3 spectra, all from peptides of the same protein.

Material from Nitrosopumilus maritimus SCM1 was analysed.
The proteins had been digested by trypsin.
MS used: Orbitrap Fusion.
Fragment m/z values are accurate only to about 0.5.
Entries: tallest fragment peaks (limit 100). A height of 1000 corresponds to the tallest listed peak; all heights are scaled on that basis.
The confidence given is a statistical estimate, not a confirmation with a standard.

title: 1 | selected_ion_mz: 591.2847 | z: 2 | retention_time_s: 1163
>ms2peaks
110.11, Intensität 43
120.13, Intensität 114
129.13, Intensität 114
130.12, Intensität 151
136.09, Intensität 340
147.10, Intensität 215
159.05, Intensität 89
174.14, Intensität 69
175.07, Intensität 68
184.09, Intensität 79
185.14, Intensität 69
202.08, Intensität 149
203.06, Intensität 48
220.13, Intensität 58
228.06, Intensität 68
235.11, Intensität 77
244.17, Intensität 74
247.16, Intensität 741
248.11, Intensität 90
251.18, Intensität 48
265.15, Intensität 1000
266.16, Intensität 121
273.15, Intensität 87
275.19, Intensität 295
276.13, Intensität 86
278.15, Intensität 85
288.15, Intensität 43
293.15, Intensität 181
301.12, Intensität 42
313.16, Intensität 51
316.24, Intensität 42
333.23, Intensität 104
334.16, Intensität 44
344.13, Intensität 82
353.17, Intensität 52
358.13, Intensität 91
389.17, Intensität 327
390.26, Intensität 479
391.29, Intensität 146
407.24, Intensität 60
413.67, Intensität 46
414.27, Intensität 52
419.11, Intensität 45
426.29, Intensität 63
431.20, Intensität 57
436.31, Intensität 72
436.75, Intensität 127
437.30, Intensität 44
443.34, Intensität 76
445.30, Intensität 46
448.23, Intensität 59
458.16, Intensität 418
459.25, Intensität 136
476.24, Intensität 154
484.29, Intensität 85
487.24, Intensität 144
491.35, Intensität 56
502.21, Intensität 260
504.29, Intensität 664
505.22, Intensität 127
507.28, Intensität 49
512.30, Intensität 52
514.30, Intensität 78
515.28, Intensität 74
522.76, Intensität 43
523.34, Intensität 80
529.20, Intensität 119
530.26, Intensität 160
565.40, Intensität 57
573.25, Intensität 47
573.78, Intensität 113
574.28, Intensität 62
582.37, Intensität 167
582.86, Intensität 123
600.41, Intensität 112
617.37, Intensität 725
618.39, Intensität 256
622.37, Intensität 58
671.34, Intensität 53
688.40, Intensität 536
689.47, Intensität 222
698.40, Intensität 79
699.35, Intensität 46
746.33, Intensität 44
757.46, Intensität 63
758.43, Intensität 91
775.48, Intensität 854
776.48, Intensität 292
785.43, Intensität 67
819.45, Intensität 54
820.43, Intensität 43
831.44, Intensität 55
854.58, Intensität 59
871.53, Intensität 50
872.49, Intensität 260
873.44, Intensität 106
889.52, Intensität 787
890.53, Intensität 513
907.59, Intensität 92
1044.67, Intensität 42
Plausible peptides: {"EYNSALNGWK": "99%"}
Fragment matches: 147.10: y1 +K; 333.23: y2 +W; 390.26: y3 +G; 504.29: y4 +N; 617.37: y5 +L; 688.40: y6 +A; 775.48: y7 +S; 889.52: y8 +N; 445.30: y8 2+; 293.15: b2 +EY; 407.24: b3 +N; 565.40: b5 +SA; 129.13: y1-H2O; 130.12: y1-NH3; 316.24: y2-NH3; 487.24: y4-NH3; 671.34: y6-NH3; 757.46: y7-H2O; 758.43: y7-NH3; 871.53: y8-H2O; 872.49: y8-NH3; 275.19: b2-H2O; 389.17: b3-H2O; 476.24: b4-H2O; 831.44: b8-H2O; 265.15: a2; 582.37: precursor-H2O 2+; 136.09: immonium Y; 159.05: immonium W; 391.29: y3 13C; 505.22: y4 13C; 618.39: y5 13C; 689.47: y6 13C; 776.48: y7 13C; 873.44: y8-NH3 13C; 890.53: y8 13C

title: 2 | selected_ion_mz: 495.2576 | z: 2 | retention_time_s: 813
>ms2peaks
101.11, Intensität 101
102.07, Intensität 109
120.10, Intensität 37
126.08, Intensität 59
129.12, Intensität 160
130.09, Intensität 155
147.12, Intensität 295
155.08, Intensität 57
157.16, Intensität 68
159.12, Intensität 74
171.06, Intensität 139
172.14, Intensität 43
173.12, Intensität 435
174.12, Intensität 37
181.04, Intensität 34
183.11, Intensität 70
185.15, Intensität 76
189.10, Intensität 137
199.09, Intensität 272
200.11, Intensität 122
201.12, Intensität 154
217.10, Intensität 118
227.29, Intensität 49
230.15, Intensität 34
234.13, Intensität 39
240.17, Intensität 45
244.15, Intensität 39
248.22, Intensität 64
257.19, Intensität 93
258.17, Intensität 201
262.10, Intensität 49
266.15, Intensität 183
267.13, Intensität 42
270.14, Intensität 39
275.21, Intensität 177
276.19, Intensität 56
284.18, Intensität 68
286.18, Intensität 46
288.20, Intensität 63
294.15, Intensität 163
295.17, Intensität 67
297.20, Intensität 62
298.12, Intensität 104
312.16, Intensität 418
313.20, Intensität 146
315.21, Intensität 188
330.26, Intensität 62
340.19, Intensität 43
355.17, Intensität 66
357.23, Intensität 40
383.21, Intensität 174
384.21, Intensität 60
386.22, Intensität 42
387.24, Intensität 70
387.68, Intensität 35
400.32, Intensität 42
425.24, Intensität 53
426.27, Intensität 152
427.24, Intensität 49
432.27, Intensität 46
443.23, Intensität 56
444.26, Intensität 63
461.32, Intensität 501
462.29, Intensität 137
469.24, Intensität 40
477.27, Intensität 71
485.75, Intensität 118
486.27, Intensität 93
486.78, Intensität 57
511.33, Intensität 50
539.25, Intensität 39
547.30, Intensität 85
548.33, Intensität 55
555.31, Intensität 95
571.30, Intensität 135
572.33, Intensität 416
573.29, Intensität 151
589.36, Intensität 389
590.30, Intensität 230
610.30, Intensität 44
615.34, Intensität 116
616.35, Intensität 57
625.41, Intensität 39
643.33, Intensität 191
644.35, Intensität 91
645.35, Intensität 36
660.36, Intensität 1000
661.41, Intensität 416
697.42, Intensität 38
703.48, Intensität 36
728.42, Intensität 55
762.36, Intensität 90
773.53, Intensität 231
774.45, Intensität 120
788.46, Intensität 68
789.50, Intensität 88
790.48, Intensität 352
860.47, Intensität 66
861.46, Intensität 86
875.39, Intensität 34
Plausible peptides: {"ESLAQWQK": "99%"}
Fragment matches: 147.12: y1 +K; 275.21: y2 +Q; 461.32: y3 +W; 589.36: y4 +Q; 660.36: y5 +A; 773.53: y6 +L; 860.47: y7 +S; 217.10: b2 +ES; 330.26: b3 +L; 129.12: y1-H2O; 257.19: y2-H2O; 258.17: y2-NH3; 444.26: y3-NH3; 572.33: y4-NH3; 643.33: y5-NH3; 199.09: b2-H2O; 312.16: b3-H2O; 383.21: b4-H2O; 511.33: b5-H2O; 697.42: b6-H2O; 102.07: a1; 189.10: a2; 486.27: precursor-H2O 2+; 159.12: immonium W; 384.21: b4-H2O 13C; 462.29: y3 13C; 573.29: y4-NH3 13C; 644.35: y5-NH3 13C; 661.41: y5 13C; 774.45: y6 13C

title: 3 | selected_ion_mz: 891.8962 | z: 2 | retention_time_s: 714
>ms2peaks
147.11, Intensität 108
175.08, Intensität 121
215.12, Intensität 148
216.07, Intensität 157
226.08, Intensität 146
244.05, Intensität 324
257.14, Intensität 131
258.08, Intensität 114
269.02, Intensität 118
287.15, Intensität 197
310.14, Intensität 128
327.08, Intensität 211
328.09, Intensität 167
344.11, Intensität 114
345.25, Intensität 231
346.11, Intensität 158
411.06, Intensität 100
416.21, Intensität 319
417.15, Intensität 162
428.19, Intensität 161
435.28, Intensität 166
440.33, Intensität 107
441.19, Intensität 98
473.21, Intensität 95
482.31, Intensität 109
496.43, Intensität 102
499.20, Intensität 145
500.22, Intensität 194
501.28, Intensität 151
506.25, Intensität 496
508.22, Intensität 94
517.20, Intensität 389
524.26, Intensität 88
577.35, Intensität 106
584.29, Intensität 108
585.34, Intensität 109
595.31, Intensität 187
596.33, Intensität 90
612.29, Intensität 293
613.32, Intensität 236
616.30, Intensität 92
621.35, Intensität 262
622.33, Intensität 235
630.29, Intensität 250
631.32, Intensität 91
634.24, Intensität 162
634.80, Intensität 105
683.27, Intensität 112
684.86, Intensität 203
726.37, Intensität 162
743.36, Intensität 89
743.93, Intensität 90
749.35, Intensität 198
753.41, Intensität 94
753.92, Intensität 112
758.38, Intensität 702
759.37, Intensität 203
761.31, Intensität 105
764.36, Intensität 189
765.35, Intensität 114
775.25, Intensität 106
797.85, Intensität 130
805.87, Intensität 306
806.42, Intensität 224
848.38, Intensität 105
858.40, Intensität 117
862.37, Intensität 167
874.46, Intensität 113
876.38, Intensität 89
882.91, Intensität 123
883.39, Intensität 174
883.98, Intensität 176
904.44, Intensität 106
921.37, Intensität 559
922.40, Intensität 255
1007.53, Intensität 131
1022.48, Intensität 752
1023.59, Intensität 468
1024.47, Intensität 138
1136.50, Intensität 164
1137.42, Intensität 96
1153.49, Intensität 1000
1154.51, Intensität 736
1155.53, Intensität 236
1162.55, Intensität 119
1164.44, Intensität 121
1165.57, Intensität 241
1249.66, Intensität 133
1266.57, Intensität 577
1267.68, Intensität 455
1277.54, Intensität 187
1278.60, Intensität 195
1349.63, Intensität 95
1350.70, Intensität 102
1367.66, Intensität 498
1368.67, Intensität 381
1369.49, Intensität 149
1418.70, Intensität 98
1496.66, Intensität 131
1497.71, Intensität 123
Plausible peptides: {"ATNETLMTYHDAC(cam)QK": "99%"}
Fragment matches: 147.11: y1 +K; 435.28: y3 +C(cam)Q; 506.25: y4 +A; 621.35: y5 +D; 758.38: y6 +H; 921.37: y7 +Y; 1022.48: y8 +T; 1153.49: y9 +M; 577.35: y9 2+; 1266.57: y10 +L; 1367.66: y11 +T; 1496.66: y12 +E; 805.87: y13 2+ +N; 287.15: b3 +ATN; 416.21: b4 +E; 517.20: b5 +T; 630.29: b6 +L; 761.31: b7 +M; 862.37: b8 +T; 1162.55: b10 +YH; 1277.54: b11 +D; 257.14: y2-H2O; 1136.50: y9-NH3; 1349.63: y11-H2O; 499.20: b5-H2O; 500.22: b5-NH3; 612.29: b6-H2O; 743.36: b7-H2O; 1007.53: b9-H2O; 882.91: precursor-H2O 2+; 631.32: b6 13C; 759.37: y6 13C; 922.40: y7 13C; 1023.59: y8 13C; 1137.42: y9-NH3 13C; 1154.51: y9 13C; 1267.68: y10 13C; 1368.67: y11 13C; 1497.71: y12 13C

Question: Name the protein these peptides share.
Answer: Uncharacterized protein (Nmar_1590, A9A608).

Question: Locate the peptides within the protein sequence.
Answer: EYNSALNGWK (47-56), ESLAQWQK (57-64), ATNETLMTYHDACQK (65-79).

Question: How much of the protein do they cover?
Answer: Of 164 residues, they cover 33 (20%).